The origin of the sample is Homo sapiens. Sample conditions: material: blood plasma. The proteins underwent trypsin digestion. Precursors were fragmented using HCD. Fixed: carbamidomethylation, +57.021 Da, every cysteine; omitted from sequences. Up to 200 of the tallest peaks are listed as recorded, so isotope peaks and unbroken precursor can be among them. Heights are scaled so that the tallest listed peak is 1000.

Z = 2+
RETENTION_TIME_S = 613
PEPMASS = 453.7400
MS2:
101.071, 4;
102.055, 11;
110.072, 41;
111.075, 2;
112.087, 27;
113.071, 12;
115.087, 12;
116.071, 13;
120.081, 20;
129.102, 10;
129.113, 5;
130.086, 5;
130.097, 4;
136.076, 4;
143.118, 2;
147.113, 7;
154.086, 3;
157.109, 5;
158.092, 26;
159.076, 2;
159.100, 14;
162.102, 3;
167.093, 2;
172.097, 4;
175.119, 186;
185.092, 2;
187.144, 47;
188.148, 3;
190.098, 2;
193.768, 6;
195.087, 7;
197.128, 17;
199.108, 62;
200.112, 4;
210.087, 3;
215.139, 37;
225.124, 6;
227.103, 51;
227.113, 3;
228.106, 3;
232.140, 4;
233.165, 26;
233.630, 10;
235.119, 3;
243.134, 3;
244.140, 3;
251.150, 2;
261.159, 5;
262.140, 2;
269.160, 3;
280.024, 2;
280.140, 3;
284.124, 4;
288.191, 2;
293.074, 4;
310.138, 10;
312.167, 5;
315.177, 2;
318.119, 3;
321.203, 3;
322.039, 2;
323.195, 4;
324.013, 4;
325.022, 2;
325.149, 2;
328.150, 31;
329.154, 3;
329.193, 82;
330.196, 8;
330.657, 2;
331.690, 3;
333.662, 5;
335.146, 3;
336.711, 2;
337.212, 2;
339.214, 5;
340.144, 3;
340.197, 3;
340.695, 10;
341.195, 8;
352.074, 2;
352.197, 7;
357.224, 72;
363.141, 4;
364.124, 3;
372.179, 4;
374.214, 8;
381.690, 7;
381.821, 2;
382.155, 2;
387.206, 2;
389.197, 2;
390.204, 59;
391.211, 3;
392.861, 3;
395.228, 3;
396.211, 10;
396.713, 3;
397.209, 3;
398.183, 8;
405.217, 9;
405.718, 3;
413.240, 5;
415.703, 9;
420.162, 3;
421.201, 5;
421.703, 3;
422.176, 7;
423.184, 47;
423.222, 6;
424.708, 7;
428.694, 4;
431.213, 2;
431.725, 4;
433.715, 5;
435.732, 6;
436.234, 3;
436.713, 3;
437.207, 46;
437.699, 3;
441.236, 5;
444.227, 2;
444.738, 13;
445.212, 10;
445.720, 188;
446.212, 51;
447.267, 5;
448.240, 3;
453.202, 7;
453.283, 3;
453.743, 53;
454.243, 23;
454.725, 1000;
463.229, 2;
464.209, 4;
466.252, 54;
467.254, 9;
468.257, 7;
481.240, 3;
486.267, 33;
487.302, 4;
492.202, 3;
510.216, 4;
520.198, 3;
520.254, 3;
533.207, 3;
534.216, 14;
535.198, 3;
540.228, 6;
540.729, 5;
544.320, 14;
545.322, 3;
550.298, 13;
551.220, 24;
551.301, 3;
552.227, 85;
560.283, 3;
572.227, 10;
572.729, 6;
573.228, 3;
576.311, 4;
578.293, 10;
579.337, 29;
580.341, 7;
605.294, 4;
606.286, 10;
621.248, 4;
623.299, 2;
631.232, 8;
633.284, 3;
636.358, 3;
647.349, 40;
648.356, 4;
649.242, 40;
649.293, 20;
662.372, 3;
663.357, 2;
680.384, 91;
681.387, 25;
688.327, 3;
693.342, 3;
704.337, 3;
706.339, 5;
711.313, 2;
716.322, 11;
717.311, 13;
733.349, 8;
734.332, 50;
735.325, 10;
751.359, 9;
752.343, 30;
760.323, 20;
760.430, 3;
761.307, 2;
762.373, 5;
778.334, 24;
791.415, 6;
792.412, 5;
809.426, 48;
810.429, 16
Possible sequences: {"PETLHPGR": "good"}
Elemental formula: C39H63N13O12
Calculated mass: 905.4719 Da
Error: -7.1 ppm
Matched intensity: 29%
Bond coverage: 7 of 7
From protein: Vitronectin (VTN, P04004)
Ion assignments: 175.119 y1 +R, 232.140 y2 +G, 329.193 y3 +P, 466.252 y4 +H, 233.630 y4 2+, 579.337 y5 +L, 680.384 y6 +T, 340.695 y6 2+, 809.426 y7 +E, 405.217 y7 2+, 227.103 b2 +PE, 328.150 b3 +T, 441.236 b4 +L, 578.293 b5 +H, 157.109 y1-H2O, 158.092 y1-NH3, 312.167 y3-NH3, 448.240 y4-H2O, 662.372 y6-H2O, 663.357 y6-NH3, 331.690 y6-H2O 2+, 791.415 y7-H2O, 396.211 y7-H2O 2+, 310.138 b3-H2O, 423.222 b4-H2O, 560.283 b5-H2O, 199.108 a2, 413.240 a4, 550.298 a5, 444.738 precursor-H2O 2+, 453.743 precursor 2+, 352.197 TLH internal, 481.240 ETLH internal, 102.055 immonium E, 110.072 immonium H, 112.087 immonium R-NH3, 129.113 immonium R, 111.075 immonium H 13C, 200.112 a2 13C, 228.106 b2 13C, 329.154 b3 13C, 330.196 y3 13C, 341.195 y6 2+ 13C, 396.713 y7-H2O 2+ 13C, 405.718 y7 2+ 13C, 454.243 precursor 2+ 13C, 467.254 y4 13C, 551.301 a5 13C, 580.341 y5 13C, 681.387 y6 13C, 792.412 y7-H2O 13C, 810.429 y7 13C